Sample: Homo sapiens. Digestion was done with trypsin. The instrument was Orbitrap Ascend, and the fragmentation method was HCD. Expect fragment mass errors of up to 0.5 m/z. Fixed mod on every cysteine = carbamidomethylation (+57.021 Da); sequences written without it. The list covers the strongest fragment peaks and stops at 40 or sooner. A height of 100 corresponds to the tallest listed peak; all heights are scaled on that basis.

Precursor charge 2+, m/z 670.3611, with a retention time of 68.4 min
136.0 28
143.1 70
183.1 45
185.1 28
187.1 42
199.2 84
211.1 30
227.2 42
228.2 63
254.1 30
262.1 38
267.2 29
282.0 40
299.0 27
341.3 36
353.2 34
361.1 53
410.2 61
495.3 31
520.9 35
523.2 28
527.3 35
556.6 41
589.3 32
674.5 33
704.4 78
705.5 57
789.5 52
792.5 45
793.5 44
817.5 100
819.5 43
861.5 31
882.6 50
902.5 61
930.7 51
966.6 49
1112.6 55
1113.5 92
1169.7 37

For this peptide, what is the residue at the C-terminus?
K = lysine.

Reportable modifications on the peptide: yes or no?
Yes, it is modified: a heavy SILAC label on K10.

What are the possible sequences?
LIFFYEWSVK[Label:13C(6)15N(2)] (firm, 99%)

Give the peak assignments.
y8 1113.5; a2 199.2; y6^2+ 410.2; y7 966.6; y6 819.5; b2 227.2; y3 341.3; y4 527.3; y2 254.1; Y immonium 136.0

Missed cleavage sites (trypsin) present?
No missed cleavages.

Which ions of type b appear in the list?
b2.